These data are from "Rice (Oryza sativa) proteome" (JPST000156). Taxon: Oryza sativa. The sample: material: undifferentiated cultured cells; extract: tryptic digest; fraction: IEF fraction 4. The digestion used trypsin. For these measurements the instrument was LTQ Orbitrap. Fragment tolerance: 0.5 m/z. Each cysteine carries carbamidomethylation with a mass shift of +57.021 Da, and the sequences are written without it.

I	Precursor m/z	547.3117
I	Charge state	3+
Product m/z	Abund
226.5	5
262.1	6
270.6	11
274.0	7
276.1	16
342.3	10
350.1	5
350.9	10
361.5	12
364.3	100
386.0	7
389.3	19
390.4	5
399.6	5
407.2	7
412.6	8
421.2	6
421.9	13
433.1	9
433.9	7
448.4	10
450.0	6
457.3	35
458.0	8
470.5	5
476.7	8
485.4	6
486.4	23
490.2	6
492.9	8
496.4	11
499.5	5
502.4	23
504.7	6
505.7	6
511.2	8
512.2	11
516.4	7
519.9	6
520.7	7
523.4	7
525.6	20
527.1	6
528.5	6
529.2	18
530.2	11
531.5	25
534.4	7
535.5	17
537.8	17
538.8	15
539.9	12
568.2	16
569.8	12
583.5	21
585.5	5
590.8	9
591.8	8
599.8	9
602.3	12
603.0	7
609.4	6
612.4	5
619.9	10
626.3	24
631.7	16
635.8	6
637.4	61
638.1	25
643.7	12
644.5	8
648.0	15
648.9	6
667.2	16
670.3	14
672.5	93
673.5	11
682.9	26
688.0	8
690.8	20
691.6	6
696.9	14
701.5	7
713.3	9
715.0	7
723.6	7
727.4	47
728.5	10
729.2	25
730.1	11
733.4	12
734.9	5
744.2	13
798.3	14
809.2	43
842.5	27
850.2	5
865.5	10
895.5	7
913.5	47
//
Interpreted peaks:
276.1 → y2+
389.3 → y3+
502.4 → y4+
727.4 → y6+
364.3 → y6++
842.5 → y7+
421.9 → y7++
529.2 → y9++
583.5 → b5+
913.5 → b8+
457.3 → b8++
569.8 → b10++
626.3 → b11++
682.9 → b12++
733.4 → b13++
485.4 → y4-NH3+
612.4 → y5-H2O+
895.5 → b8-H2O+
390.4 → y3+ isotope
728.5 → y6+ isotope
Candidate: LRAEISQDPQLLTR - almost certain
Modifications: none
Calculated monoisotopic mass: 1638.9053 Da
Error: +4.8 ppm
Cleavages seen: 7 of 13
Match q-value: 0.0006